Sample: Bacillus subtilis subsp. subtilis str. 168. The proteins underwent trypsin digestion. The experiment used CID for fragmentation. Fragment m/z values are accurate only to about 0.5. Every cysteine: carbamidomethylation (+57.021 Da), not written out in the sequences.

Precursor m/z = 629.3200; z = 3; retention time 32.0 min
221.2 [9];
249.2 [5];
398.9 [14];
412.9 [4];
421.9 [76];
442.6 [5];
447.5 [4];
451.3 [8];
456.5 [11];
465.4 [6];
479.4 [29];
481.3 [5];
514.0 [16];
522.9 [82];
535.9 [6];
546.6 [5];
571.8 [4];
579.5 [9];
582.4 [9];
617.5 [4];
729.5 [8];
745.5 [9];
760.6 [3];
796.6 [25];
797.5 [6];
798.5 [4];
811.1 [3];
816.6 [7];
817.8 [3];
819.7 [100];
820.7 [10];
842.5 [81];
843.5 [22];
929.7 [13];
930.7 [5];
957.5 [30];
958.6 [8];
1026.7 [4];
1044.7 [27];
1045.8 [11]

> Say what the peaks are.
y4: 481.3
y5 +T: 582.4
y6 +Y: 745.5
y7 +P: 842.5
y7++: 421.9
y8 +D: 957.5
y8++: 479.4
y9++ +I: 535.9
y10++ +S: 579.5
y15++: 819.7
b2 +FT: 249.2
b7: 729.5
b8 +S: 816.6
b9 +I: 929.7
b9++: 465.4
b10 +D: 1044.7
b10++: 522.9
b14++: 760.6
b9-H2O++: 456.5
b10-H2O: 1026.7
b10-H2O++: 514.0
a2: 221.2
b8 13C: 817.8
y7 13C: 843.5
b9 13C: 930.7
y8 13C: 958.6
b10 13C: 1045.8

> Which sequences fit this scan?
FTPRGGISIDPYTNYGK 0.99